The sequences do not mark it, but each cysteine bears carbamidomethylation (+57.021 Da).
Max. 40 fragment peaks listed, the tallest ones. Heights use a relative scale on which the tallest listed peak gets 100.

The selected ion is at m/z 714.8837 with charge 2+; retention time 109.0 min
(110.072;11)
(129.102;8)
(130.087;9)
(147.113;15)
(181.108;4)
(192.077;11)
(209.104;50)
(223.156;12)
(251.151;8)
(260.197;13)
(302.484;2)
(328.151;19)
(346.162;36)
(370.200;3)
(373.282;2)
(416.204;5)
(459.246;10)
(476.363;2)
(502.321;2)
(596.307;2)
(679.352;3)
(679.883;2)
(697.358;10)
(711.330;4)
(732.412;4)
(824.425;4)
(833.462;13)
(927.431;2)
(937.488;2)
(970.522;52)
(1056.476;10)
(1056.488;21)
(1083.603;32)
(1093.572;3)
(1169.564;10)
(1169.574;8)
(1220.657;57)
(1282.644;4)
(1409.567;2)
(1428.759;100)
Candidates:
1. AHHIHTTEELLK [0.99]
Formula: C63H101N19O19
Theoretical neutral mass: 1427.7521 Da
Precursor mass error: +0.5 ppm
Matched intensity: 89%
Backbone bonds with an ion: 9 of 11
From protein: Elongation factor Ts (tsf, A0A7Z6SQA8)
Species: Helicobacter pylori
Fragment assignments:
(110.072;11) (immonium H)
(129.102;8) (y1-H2O)
(130.087;9) (y1-NH3)
(147.113;15) (y1)
(181.108;4) (a2)
(192.077;11) (?)
(209.104;50) (b2)
(223.156;12) (int(HI-CO))
(251.151;8) (int(HI))
(260.197;13) (y2)
(302.484;2) (?)
(328.151;19) (b3-H2O)
(346.162;36) (b3)
(370.200;3) (?)
(373.282;2) (y3)
(416.204;5) (?)
(459.246;10) (b4)
(476.363;2) (?)
(502.321;2) (y4)
(596.307;2) (b5)
(679.352;3) (?)
(679.883;2) (?)
(697.358;10) (b6)
(711.330;4) (?)
(732.412;4) (y6)
(824.425;4) (?)
(833.462;13) (y7)
(927.431;2) (b8)
(937.488;2) (?)
(970.522;52) (y8)
(1056.476;10) (?)
(1056.488;21) (b9)
(1083.603;32) (y9)
(1093.572;3) (?)
(1169.564;10) (?)
(1169.574;8) (b10)
(1220.657;57) (y10)
(1282.644;4) (b11)
(1409.567;2) (?)
(1428.759;100) (p)

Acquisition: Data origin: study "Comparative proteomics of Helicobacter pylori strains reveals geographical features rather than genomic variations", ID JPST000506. Recorded for this sample: organism: Helicobacter pylori. The protease used was trypsin.